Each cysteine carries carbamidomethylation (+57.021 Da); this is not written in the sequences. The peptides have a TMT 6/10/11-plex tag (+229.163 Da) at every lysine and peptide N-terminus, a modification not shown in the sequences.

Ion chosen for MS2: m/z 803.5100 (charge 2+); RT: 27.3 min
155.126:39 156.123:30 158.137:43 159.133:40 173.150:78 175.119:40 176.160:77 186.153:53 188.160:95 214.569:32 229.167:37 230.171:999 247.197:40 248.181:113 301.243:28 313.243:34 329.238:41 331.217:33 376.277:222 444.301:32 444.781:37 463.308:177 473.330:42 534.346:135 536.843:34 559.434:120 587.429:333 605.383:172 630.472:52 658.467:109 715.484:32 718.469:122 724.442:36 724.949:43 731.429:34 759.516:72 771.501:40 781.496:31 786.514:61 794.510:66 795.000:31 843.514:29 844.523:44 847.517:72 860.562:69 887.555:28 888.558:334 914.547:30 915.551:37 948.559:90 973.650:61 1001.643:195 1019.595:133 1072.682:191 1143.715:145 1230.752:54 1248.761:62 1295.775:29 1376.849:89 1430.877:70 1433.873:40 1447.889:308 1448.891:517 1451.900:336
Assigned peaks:
whole tag: 230.171
y1: 376.277
b4 2+: 444.781
y2: 463.308
y3: 534.346
b6 2+: 536.843
a1: 559.434
b1: 587.429
y4: 605.383
a2: 630.472
b2: 658.467
y5: 718.469
b3: 759.516
precursor-H2O 2+: 794.510
precursor-NH3 2+: 795.000
y6: 847.517
a4: 860.562
b4: 888.558
y7: 948.559
a5: 973.650
b5: 1001.643
y8: 1019.595
b6: 1072.682
b7: 1143.715
b8: 1230.752
Match: KATEIAASK [high, 90%]
Intensity explained: 59%
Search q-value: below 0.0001
Observed mass: 1605.005 Da
Order taken from the database: none

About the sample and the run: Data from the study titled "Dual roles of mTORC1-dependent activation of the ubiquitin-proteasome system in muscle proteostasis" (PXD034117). The sample is from Mus musculus. Recorded for this sample: material: skeletal muscle. Digestion protease: trypsin. Acquisition was done on Q Exactive HF.